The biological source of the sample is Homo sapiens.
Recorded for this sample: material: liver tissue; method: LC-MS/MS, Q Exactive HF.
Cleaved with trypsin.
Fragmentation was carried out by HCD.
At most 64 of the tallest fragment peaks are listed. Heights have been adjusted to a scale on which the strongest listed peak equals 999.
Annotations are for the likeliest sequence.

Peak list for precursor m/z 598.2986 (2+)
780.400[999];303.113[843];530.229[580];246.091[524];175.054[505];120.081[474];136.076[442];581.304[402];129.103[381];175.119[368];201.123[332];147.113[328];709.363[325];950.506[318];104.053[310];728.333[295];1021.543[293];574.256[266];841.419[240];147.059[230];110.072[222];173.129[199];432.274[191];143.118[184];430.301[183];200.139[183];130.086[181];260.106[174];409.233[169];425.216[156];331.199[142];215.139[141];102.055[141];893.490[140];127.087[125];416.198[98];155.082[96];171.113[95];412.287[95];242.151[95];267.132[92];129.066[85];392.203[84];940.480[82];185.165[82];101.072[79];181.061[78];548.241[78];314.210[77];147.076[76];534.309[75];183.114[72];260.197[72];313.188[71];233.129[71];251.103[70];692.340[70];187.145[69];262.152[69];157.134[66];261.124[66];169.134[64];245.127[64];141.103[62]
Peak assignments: 175.119 -> y(1), 262.152 -> y(2), 425.216 -> y(3), 581.304 -> y(5), 709.363 -> y(6), 780.400 -> y(7), 893.490 -> y(8), 950.506 -> y(9), 1021.543 -> y(10), 175.054 -> b(1), 246.091 -> b(2), 303.113 -> b(3), 416.198 -> b(4), 245.127 -> y(2)-NH3, 692.340 -> y(6)-NH3, 147.059 -> a(1), 129.066 -> int(AG), 143.118 -> int(GI-CO), 171.113 -> int(GI), 242.151 -> int(AGI), 251.103 -> int(YS), 313.188 -> int(IAQ), 101.072 -> immonium Q, 104.053 -> immonium M, 136.076 -> immonium Y
Candidates:
#1 (carb)-MAGIAQGVYSR | confident
Modifications: carbamylation on the N-terminus
Elemental formula: C50H82N16O16S
Calculated monoisotopic mass: 1194.5815 Da
Bonds covered: 9 of 10
Source protein: Acyl-CoA dehydrogenase family member 11 (ACAD11, Q709F0)
Residues whose order the peaks leave open: G7-V8